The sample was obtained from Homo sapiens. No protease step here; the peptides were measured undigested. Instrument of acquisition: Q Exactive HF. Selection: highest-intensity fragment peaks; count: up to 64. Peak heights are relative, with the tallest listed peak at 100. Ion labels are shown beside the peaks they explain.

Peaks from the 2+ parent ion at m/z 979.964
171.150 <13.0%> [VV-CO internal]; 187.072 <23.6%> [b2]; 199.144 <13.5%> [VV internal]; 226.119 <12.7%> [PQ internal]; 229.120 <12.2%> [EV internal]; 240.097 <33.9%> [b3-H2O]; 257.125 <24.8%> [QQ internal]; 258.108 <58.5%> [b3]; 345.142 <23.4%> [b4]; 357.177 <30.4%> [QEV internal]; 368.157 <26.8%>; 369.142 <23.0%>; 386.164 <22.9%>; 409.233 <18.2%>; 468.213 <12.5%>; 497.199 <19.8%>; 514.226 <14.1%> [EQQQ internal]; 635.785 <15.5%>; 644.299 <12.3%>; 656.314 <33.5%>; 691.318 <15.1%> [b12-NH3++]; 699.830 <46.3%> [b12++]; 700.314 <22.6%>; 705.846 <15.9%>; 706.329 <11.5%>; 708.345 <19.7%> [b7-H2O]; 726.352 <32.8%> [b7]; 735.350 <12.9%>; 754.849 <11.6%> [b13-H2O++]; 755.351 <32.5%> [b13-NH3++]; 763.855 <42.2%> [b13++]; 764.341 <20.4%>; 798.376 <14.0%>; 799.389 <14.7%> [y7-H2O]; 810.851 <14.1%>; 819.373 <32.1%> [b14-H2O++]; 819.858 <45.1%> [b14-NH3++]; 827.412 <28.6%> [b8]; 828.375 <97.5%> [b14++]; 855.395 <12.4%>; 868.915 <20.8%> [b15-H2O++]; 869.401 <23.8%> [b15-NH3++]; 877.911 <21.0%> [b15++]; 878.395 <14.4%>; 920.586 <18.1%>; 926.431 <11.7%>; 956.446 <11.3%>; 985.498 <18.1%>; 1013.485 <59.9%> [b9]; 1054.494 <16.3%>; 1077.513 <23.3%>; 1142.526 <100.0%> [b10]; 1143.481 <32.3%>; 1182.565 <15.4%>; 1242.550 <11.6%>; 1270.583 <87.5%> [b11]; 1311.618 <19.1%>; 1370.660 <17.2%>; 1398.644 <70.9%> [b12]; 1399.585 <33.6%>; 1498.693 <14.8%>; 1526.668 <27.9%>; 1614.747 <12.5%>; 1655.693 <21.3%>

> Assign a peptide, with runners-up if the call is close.
GEASPQRTWEQQQEVVS (firm)